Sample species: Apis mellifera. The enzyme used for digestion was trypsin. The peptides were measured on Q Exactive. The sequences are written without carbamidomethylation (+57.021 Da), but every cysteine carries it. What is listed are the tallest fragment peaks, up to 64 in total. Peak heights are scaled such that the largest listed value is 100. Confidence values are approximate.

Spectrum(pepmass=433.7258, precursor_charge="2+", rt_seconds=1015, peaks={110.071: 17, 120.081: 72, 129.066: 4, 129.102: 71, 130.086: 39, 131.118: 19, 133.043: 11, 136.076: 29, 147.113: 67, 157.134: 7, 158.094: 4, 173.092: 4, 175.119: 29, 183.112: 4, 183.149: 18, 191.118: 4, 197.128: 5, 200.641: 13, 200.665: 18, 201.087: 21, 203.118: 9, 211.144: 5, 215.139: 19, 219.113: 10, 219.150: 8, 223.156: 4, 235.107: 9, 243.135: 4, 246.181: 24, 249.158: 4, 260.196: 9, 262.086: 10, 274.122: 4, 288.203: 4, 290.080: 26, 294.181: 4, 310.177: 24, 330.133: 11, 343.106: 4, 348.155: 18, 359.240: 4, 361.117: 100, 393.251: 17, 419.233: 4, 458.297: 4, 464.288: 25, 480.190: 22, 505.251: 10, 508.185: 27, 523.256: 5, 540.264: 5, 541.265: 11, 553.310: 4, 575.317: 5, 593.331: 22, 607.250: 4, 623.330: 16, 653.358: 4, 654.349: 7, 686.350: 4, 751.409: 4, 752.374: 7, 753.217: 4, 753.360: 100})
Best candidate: ICEAFVK
Match probability: 99%
Modifications: only the fixed ones
Calculated mass: 865.4368 Da
Error: +0.3 ppm
Intensity explained: 56%
Bonds covered: 6 of 6
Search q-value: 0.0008
Observed mass: 865.437 Da
Fragment matches:
F immonium: 120.081
y(1)-H2O: 129.102
y(1)-NH3: 130.086
C(cam) immonium: 133.043
y(1): 147.113
y(2): 246.181
b(2): 274.122
int(CEA-H2O): 343.106
int(EAF): 348.155
int(CEA): 361.117
y(3): 393.251
y(4): 464.288
int(CEAF): 508.185
y(5)-H2O: 575.317
y(5): 593.331
y(6): 753.360